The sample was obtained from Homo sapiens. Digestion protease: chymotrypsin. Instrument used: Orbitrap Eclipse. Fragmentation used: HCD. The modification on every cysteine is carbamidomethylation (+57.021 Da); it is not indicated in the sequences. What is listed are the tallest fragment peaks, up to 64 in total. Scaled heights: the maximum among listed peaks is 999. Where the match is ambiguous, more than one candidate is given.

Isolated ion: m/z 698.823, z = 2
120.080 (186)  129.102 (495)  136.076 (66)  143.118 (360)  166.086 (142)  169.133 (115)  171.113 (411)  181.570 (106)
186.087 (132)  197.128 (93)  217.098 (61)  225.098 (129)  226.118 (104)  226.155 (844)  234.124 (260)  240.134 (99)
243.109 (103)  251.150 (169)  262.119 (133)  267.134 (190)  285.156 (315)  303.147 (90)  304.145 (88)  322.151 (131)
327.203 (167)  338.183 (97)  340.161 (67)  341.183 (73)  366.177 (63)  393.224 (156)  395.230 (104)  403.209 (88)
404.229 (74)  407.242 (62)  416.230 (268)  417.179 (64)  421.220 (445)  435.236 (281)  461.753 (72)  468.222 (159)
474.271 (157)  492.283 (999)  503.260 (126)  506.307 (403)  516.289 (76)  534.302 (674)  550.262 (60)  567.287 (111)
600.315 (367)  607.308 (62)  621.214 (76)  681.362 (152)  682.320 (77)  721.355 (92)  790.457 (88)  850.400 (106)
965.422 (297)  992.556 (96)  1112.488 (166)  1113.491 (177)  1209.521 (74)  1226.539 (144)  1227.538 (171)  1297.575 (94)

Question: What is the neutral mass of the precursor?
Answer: M = (m/z − 1.00728) × 2 = 1395.631 Da.

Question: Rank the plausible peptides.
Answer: VANFDENDPKTF (very strong, 99%)

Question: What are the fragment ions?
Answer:
F immonium: 120.080
a2: 143.118
y1: 166.086
b2: 171.113
y2: 267.134
b3: 285.156
int PKT: 327.203
int DPK: 341.183
y3: 395.230
y4-18: 474.271
y4: 492.283
y5: 607.308
y6: 721.355
y7: 850.400
y8: 965.422
y9: 1112.488
b10-17: 1113.491
y10-17: 1209.521
y10: 1226.539
y10+i: 1227.538
y11: 1297.575

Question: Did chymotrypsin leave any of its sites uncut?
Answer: The peptide has 1, after F4.

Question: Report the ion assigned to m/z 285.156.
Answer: The peak at m/z 285.156 belongs to b3, i.e. the first 3 residues (VAN), charge 1+.